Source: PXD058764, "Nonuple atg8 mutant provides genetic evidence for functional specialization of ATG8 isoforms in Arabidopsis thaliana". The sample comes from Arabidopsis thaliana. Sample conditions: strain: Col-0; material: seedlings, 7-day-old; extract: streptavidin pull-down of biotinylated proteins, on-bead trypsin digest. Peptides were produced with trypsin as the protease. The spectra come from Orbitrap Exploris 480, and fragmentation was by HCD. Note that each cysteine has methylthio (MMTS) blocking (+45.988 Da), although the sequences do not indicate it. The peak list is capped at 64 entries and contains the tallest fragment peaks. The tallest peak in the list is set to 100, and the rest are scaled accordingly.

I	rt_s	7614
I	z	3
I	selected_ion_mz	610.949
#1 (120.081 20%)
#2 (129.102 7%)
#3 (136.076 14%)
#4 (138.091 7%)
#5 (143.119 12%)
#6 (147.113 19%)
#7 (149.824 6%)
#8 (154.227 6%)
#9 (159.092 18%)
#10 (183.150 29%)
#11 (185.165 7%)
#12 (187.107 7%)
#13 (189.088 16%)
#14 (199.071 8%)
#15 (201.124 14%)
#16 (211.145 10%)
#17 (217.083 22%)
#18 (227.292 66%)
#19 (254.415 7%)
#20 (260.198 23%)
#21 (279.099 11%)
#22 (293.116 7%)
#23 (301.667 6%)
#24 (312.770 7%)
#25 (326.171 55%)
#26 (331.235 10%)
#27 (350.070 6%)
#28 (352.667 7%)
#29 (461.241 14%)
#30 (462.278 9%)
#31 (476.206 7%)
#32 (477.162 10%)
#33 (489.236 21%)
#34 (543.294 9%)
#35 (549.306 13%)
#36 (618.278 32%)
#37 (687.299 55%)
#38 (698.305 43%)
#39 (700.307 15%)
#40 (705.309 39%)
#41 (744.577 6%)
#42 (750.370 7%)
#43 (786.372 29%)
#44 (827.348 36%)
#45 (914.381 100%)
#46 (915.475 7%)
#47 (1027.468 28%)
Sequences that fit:
#1 PIDYESVISECSMALK: 99%
Modified residues: only the fixed ones; Molecular formula: C78H127N17O27S3; Theoretical neutral mass: 1829.8249 Da; Share of listed intensity explained: 74%; Bond coverage: 14 of 15; Observed mass: 1829.825 Da; Residues whose order the peaks leave open: P1-I2
Peaks accounted for: y1+ = 147.113, y2+ = 260.198, y3+ = 331.235, y4+ = 462.278, y5+ = 549.306, y6+ = 698.305, y7+ = 827.348, y8+ = 914.381, y9+ = 1027.468, b2+ = 211.145, b3+ = 326.171, b4+ = 489.236, b5+ = 618.278, b6+ = 705.309, y1-H2O+ = 129.102, b6-H2O+ = 687.299, b7-H2O+ = 786.372, a2+ = 183.150, a4+ = 461.241, int(SV) = 187.107, int(ES-CO) = 189.088, int(ES-H2O) = 199.071, int(IS) = 201.124, int(ES) = 217.083, int(DY) = 279.099, int(YE) = 293.116, imm(Y) = 136.076